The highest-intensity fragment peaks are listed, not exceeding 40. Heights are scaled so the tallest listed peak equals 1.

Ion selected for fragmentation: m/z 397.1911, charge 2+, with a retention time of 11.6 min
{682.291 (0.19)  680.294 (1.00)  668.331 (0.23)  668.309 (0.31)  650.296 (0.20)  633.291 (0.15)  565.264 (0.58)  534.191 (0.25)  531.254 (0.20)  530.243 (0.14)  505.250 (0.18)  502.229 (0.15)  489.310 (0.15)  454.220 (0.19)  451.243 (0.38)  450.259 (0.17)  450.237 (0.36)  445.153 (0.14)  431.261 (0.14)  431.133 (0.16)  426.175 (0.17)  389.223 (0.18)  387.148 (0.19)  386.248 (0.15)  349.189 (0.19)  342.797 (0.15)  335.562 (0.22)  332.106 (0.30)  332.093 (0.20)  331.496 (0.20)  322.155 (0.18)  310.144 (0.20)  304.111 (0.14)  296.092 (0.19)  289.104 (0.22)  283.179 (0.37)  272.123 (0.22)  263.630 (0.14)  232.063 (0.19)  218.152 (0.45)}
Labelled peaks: y2+ = 218.152 | y3+ = 349.189 | y4+ = 450.237 | y5+ = 565.264 | y6+ = 680.294 | internal DDT = 332.106
Candidates:
- LDDTMAK | near certain
Mass error: -1.4 ppm
Intensity explained: 30%
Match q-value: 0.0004
Neutral mass: 792.368 Da
Order taken from the database: A6-K7

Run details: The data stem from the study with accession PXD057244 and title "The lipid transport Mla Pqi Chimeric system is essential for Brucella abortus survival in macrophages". The analysed material came from Brucella abortus. Experimental condition: material: cell lysate; extract: Strep-tag affinity pull-down of MpcA (MagStrep XT beads). The digest was prepared with trypsin. Spectra from timsTOF Pro.